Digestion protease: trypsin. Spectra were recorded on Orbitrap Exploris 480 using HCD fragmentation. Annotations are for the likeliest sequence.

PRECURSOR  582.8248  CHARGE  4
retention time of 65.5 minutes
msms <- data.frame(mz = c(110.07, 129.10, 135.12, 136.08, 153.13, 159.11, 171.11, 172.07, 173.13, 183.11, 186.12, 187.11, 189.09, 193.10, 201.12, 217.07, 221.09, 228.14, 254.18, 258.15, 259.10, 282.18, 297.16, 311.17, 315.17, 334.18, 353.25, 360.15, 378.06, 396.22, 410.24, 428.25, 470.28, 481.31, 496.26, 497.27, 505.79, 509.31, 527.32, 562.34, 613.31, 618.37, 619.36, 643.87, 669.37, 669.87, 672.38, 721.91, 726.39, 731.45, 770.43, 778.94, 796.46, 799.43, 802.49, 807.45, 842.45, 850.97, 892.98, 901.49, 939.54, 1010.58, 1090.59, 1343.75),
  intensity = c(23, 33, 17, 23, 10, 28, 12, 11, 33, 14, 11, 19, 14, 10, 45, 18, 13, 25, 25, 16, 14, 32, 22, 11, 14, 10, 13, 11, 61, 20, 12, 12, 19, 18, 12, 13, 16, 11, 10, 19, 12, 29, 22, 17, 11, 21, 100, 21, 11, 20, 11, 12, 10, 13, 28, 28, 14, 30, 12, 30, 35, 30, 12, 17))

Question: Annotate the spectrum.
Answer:
- 153.13: y(1)
- 254.18: y(2)
- 353.25: y(3)
- 481.31: y(4)
- 618.37: y(5)
- 731.45: y(6)
- 802.49: y(7)
- 939.54: y(8)
- 470.28: y(8) 2+
- 1010.58: y(9)
- 505.79: y(9) 2+
- 562.34: y(10) 2+
- 643.87: y(11) 2+
- 1343.75: y(12)
- 672.38: y(12) 2+
- 721.91: y(13) 2+
- 778.94: y(14) 2+
- 807.45: y(15) 2+
- 850.97: y(16) 2+
- 901.49: y(17) 2+
- 201.12: b(2)
- 428.25: b(5)
- 527.32: b(6)
- 799.43: b(17) 2+
- 135.12: y(1)-H2O
- 770.43: y(14)-NH3 2+
- 842.45: y(16)-NH3 2+
- 892.98: y(17)-NH3 2+
- 183.11: b(2)-H2O
- 282.18: b(3)-H2O
- 410.24: b(5)-H2O
- 509.31: b(6)-H2O
- 173.13: a(2)
- 159.11: int. SV-CO
- 171.11: int. VA
- 172.07: int. GN
- 187.11: int. SV
- 189.09: int. TS
- 193.10: int. GY-CO
- 221.09: int. GY
- 228.14: int. QV
- 258.15: int. SVA
- 259.10: int. SGN
- 315.17: int. SVAG
- 334.18: int. GYL
- 360.15: int. TSGN
- 110.07: H immonium
- 136.08: Y immonium

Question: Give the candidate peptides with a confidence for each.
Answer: ISVAGVTSGNVGYLAHAIHQVTK(+6)
Estimated confidence: 99%

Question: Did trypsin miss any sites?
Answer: There are none.

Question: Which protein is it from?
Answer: Aspartate aminotransferase, mitochondrial (Got2, P05202), residues 408 to 430.

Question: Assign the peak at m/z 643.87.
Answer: The signal at m/z 643.87 is annotated y(11) 2+: the last 11 residues (YLAHAIHQVTK), charge 2+.